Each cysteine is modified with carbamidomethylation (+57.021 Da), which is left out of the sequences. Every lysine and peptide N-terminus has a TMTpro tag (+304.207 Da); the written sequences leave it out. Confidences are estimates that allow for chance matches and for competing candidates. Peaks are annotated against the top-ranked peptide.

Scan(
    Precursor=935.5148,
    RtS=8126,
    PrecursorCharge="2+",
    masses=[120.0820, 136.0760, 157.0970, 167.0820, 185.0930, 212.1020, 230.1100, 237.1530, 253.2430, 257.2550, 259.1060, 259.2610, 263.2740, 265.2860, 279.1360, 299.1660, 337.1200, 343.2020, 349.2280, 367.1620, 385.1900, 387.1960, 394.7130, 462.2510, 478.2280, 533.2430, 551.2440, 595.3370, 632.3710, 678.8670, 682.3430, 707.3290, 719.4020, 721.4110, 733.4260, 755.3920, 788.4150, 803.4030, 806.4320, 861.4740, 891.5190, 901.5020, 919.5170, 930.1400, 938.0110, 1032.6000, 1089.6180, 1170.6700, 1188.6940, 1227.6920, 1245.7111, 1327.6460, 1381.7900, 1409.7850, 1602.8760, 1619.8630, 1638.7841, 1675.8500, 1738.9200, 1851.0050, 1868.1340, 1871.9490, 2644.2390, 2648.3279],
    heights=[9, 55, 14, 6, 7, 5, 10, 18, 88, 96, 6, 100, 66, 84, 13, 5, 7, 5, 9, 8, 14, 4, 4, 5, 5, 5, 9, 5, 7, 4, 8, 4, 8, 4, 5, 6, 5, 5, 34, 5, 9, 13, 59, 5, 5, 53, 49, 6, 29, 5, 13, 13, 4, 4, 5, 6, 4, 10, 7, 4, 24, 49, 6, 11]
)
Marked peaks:
y4 462.25
y6 682.34
b3 632.37
b4 719.40
b5 806.43
b6 919.52
b7 1032.60
b8 1089.62
b9 1188.69
b10 1245.71
b14 1738.92
y3-H2O 343.20
b5-H2O 788.42
b6-H2O 901.50
b9-H2O 1170.67
b10-H2O 1227.69
b13-H2O 1619.86
a6 891.52
Imm-Y 136.08
Hits: {"VNNSSLIGVGYTQTL": "99%"}
Modifications: only the fixed ones
Calculated monoisotopic mass: 1869.0168 Da
Precursor error: -1.0 ppm
Bonds covered: 10 of 14
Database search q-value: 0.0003
Organism: Cricetulus griseus
Measured neutral mass: 1869.015 Da
Specificity: one end was not made by the enzyme
Stretches of unproven order: V1-N3, T12-T14

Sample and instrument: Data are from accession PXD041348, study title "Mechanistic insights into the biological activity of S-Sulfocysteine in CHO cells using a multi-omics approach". Source organism: Cricetulus griseus. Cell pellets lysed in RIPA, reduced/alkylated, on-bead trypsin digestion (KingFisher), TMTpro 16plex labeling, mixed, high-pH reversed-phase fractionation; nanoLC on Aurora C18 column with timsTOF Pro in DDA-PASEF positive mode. Experimental condition: run type: fraction series; strain: CHO-K1 GS; material: cells; extract: tryptic peptides, high pH reversed-phase fraction; fraction: fraction 3. Protein digestion was performed with trypsin. Acquisition was done on timsTOF Pro.